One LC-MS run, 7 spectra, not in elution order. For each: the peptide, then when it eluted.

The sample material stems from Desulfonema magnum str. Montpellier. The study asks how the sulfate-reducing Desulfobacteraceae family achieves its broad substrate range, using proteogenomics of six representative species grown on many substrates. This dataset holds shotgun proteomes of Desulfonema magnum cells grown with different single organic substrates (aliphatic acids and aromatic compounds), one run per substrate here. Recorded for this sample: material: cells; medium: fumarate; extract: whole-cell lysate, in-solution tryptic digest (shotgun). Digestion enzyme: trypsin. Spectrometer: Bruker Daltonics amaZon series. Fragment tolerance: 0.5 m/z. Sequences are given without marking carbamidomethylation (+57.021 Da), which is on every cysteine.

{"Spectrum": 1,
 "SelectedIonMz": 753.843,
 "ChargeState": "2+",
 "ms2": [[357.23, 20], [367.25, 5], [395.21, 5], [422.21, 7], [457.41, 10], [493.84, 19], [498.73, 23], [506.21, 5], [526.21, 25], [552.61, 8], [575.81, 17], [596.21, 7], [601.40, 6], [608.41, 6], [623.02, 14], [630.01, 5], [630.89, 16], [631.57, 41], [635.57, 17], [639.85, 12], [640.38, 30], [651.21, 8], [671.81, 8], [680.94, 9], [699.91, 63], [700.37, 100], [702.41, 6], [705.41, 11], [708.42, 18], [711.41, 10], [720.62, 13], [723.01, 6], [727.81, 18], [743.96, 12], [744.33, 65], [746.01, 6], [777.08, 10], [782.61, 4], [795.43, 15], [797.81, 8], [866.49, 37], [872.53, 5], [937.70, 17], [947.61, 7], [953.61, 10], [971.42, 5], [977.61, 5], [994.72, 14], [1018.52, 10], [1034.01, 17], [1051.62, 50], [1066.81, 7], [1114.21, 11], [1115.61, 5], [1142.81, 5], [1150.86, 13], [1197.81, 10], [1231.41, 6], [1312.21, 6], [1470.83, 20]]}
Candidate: VEQVGGAACHMGYK, 0.99
What each peak is: {"357.23": "b3", "367.25": "y3", "552.61": "b6-H2O", "635.57": "y5", "795.43": "y6", "866.49": "y7", "872.53": "b9", "937.70": "y8", "977.61": "y9-NH3", "994.72": "y9", "1051.62": "y10", "1150.86": "y11", "1197.81": "b12"}
Retention time: 37.8 min

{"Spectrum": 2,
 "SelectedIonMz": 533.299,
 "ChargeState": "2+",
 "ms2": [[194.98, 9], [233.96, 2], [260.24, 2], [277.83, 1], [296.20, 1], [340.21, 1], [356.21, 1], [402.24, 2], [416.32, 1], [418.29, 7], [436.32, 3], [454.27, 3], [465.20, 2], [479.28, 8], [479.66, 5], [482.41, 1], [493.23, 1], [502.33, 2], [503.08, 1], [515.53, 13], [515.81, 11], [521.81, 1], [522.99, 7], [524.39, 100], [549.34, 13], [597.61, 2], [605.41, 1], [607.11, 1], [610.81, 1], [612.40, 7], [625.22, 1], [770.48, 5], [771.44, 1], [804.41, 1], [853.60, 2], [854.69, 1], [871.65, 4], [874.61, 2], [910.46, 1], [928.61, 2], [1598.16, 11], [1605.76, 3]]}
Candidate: HGTGTPVIQR, 0.99
What each peak is: {"194.98": "b2", "416.32": "y3", "454.27": "b5", "515.53": "y4", "524.39": "p-H2O++", "612.40": "y5", "770.48": "y7", "771.44": "y7 iso1", "853.60": "y8-H2O", "854.69": "y8-H2O iso1", "871.65": "y8"}
Retention time: 22.6 min

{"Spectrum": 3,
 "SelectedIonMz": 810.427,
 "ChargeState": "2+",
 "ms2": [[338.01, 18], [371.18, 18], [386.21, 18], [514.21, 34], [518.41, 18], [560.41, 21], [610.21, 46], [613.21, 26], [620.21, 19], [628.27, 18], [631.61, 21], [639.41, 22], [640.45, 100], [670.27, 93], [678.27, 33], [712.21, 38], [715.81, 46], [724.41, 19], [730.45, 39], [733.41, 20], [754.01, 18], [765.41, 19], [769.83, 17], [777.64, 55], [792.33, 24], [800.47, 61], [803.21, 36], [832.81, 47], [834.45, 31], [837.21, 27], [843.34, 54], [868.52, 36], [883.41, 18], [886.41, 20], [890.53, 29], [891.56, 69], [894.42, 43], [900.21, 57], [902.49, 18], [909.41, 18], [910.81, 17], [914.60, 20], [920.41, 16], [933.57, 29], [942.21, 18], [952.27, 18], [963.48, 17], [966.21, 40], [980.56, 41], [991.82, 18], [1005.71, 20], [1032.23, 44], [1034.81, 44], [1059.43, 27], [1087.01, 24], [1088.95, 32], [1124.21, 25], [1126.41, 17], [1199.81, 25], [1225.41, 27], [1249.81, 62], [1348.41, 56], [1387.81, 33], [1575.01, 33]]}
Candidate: VGIMDVDIHGPDVPR, 0.99
What each peak is: {"371.18": "y3", "640.45": "y6", "730.45": "b7", "777.64": "y7", "843.34": "b8", "890.53": "y8", "980.56": "b9", "1005.71": "y9", "1249.81": "b12"}
Retention time: 104.8 min

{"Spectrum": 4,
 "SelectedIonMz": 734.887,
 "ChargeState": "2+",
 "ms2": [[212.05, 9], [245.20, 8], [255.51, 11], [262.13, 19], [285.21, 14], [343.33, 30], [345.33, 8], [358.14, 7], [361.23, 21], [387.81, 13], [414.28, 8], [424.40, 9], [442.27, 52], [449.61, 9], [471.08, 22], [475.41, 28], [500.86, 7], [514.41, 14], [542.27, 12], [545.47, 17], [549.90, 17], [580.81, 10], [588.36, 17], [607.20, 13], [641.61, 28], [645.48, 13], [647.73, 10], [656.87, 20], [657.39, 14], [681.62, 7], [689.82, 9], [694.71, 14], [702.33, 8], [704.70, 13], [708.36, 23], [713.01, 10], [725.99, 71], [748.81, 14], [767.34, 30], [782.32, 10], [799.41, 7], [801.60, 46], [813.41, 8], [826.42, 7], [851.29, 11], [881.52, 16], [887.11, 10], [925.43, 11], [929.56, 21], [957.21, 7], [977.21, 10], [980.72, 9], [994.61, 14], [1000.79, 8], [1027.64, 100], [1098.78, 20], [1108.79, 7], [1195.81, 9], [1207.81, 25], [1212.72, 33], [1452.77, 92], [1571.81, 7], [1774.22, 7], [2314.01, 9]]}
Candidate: GVVDAPDLNLNVSR, 0.99
What each peak is: {"245.20": "y2-NH3", "262.13": "y2", "343.33": "a4 or y3-H2O", "361.23": "y3", "414.28": "a5", "424.40": "b5-H2O", "442.27": "b5", "475.41": "y4", "514.41": "y9++", "549.90": "y10++", "588.36": "y5", "656.87": "y12++", "702.33": "y6", "725.99": "p-H2O++", "767.34": "b8", "881.52": "b9", "994.61": "b10", "1027.64": "y9", "1098.78": "y10", "1108.79": "b11", "1195.81": "y11-H2O", "1207.81": "b12"}
Retention time: 102.1 min

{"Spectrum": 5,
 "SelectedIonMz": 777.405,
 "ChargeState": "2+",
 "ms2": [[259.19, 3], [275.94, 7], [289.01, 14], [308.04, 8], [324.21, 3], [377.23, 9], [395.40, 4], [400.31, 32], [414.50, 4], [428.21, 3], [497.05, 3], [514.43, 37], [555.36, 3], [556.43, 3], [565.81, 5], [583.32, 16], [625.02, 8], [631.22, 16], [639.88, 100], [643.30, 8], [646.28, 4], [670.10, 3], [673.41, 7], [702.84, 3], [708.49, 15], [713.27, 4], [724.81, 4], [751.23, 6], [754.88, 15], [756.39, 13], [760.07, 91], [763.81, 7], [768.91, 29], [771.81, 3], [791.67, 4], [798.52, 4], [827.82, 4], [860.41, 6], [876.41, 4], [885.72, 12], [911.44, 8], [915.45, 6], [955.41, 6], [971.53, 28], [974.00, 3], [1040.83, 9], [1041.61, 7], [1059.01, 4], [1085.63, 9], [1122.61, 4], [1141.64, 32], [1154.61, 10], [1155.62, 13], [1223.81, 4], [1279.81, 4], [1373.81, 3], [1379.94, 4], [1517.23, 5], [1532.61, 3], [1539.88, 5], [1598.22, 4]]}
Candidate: FQHGISQLENPQR, 0.99
What each peak is: {"259.19": "b2-NH3", "400.31": "y3", "514.43": "y4", "555.36": "a5", "583.32": "b5", "639.88": "y11++", "643.30": "y5", "756.39": "y6", "798.52": "b7", "911.44": "b8", "971.53": "y8", "1141.64": "y10", "1154.61": "b10"}
Retention time: 49.4 min

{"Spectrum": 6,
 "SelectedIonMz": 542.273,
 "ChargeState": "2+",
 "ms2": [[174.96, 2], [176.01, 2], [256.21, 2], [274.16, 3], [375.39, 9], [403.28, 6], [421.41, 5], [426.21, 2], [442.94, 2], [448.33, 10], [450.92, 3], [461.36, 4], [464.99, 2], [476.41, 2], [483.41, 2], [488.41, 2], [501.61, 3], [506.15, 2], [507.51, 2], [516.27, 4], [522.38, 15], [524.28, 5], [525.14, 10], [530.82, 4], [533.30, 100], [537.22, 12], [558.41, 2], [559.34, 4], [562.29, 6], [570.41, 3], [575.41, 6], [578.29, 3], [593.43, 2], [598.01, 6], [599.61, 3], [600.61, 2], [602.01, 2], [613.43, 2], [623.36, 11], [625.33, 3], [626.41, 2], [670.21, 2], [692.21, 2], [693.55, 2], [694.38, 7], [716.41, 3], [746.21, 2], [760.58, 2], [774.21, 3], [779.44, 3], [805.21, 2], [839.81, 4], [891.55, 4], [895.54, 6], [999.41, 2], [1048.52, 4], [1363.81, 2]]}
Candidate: GMSNATFTVR, 0.99
What each peak is: {"274.16": "y2", "375.39": "y3", "448.33": "y8++", "461.36": "b5", "522.38": "y4", "533.30": "p-H2O++", "562.29": "b6", "623.36": "y5", "694.38": "y6", "891.55": "b9-H2O", "895.54": "y8"}
Retention time: 54.0 min

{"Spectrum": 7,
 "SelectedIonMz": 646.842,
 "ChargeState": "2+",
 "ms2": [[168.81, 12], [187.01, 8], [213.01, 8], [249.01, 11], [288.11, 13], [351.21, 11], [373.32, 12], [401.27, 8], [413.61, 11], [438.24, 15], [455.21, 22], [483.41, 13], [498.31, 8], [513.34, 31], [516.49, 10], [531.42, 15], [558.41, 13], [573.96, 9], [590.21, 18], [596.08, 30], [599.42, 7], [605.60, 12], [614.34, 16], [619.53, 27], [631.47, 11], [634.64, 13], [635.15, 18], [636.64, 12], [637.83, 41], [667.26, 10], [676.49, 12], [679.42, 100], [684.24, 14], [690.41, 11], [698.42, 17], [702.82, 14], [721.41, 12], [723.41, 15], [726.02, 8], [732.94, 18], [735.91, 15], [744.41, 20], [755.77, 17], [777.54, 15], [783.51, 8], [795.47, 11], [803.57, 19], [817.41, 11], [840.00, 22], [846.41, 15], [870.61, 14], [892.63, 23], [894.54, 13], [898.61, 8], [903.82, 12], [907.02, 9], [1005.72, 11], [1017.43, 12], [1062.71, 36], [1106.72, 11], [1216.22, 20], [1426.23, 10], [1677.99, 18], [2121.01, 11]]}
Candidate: TEGLNVYDILR, 0.99
What each peak is: {"213.01": "b2-H2O", "288.11": "b3", "373.32": "a4", "516.49": "y4", "614.34": "b6", "637.83": "p-H2O++", "679.42": "y5", "777.54": "b7", "892.63": "y7 or b8", "1005.72": "y8 or b9", "1062.71": "y9"}
Retention time: 124.0 min